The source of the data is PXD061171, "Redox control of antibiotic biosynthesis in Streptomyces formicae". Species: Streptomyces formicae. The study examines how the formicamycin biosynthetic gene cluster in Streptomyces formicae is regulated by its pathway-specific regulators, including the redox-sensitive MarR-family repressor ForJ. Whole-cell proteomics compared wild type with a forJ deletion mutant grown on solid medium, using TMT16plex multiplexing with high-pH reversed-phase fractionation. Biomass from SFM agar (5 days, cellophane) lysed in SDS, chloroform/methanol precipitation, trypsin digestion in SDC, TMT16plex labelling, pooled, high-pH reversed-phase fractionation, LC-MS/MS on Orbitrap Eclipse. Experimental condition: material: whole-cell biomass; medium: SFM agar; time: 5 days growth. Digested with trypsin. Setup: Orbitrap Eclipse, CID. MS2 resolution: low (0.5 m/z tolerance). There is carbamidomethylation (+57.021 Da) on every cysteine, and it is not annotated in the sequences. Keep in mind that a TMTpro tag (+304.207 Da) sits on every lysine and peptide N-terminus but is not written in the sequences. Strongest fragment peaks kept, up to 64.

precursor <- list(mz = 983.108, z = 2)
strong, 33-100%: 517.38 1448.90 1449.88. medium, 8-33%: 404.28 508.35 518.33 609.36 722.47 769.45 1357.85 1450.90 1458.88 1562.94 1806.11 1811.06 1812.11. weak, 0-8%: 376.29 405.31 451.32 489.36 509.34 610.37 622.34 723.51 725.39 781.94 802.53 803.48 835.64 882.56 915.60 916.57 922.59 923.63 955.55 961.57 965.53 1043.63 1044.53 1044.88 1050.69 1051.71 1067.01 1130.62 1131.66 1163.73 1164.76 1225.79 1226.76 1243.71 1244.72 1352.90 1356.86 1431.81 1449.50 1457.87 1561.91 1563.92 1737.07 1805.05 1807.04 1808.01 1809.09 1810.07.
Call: VIPGMIQSILTGK
Conf.: 99%
Modifications: only the fixed ones
Molecular formula: C77[13C]14H159N17[15N]4O23S
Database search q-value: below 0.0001
Protein: Sugar ABC transporter, sugar-binding protein (KY5_1999c, A0A291Q6B2)
Organism: Streptomyces formicae
Measured neutral mass: 1964.201 Da
Stretches of unproven order: P3-M5
Fragment ions:
b2: 517.38
y11: 1448.90
b1: 404.28
b2 M+1: 518.33
y4: 722.47
y3: 609.36
y2: 508.35
y4 M+1: 723.51
a1: 376.29
y6: 922.59
b1 M+1: 405.31
b9: 1243.71
b6: 915.60
b9-NH3: 1226.76
y8: 1163.73
y12: 1561.91
y7: 1050.69
y11-NH3: 1431.81
b10: 1356.86
b5: 802.53
y3 M+1: 610.37
y5: 835.64
b7: 1043.63
b9-H2O: 1225.79
b11: 1457.87
y1: 451.32
b7 M+1: 1044.53
b8: 1130.62
a2: 489.36